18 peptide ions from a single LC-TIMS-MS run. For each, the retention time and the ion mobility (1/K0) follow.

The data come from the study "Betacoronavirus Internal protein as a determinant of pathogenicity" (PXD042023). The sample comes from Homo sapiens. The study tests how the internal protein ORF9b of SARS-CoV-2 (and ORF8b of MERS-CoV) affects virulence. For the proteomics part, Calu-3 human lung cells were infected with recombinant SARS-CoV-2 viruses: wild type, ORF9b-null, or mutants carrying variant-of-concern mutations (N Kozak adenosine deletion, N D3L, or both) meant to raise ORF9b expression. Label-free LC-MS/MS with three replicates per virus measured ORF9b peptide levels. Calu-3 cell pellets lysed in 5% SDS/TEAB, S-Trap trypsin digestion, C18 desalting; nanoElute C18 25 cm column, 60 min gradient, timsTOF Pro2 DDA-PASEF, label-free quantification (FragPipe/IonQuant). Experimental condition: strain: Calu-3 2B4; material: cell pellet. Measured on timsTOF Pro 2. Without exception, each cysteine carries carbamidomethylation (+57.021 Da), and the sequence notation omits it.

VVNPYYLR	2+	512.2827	28.1	0.860
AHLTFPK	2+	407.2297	16.7	0.798
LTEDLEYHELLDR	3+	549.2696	36.8	0.836
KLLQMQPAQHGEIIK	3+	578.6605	24.4	0.882
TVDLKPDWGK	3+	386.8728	26.1	0.769
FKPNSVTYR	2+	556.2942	14.9	0.868
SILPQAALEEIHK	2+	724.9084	37.4	1.040
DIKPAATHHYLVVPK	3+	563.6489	21.6	0.929
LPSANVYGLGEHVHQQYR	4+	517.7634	28.5	0.827
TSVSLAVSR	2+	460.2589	21.0	0.802
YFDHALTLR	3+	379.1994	29.4	0.755
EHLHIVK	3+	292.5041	8.3	0.671
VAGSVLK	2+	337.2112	16.7	0.705
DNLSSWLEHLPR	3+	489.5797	46.0	0.780
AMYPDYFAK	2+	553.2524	33.8	0.895
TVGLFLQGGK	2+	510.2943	33.8	0.844
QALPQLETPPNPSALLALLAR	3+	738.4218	56.4	0.940
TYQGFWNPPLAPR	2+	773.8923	42.7	1.029